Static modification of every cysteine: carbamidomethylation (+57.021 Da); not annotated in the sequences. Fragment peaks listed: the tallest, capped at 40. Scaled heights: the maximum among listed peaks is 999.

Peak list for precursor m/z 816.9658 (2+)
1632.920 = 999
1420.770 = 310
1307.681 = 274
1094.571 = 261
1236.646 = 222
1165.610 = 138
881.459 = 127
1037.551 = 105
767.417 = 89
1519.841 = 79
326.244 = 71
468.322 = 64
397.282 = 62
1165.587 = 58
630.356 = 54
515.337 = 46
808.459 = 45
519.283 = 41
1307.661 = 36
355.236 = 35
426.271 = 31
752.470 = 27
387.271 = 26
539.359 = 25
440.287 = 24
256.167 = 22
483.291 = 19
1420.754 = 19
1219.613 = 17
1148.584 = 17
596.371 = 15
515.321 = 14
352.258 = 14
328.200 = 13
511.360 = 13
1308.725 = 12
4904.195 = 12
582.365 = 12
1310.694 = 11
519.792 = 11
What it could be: {"IVLAAAGGVNHDQLVR": "99%"}
Modified residues: none | Elemental formula: C71H121N23O21 | Precursor error: +3.9 ppm | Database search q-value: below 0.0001 | Protein match: Mitochondrial-processing peptidase subunit beta (EDS130_LOCUS20840, A0A814Q9Y1) | Position in protein: 225-240 | Measured neutral mass: 1631.917 Da
Peak annotations: int. LAA = 256.17, b_3 = 326.24, int. VLAA = 355.24, y_3 = 387.27, b_4 = 397.28, b_5 = 468.32, a_6 = 511.36, y_4 = 515.34, y_9^2 = 519.28, b_6 = 539.36, b_7 = 596.37, y_5 = 630.36, b_9 = 752.47, y_6 = 767.42, precursor-NH3^2 = 808.46, y_7 = 881.46, y_9 = 1037.55, y_10 = 1094.57, y_11-NH3 = 1148.58, y_11 = 1165.61, y_12-NH3 = 1219.61, y_12 = 1236.65, y_13 = 1307.68, y_14 = 1420.77, y_15 = 1519.84, precursor = 1632.92

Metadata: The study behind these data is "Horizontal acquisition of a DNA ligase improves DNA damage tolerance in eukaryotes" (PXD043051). organism=Adineta vaga. Sample details: material: whole animal soluble protein extract. Digestion of the proteins employed trypsin. Instrument | timsTOF Pro.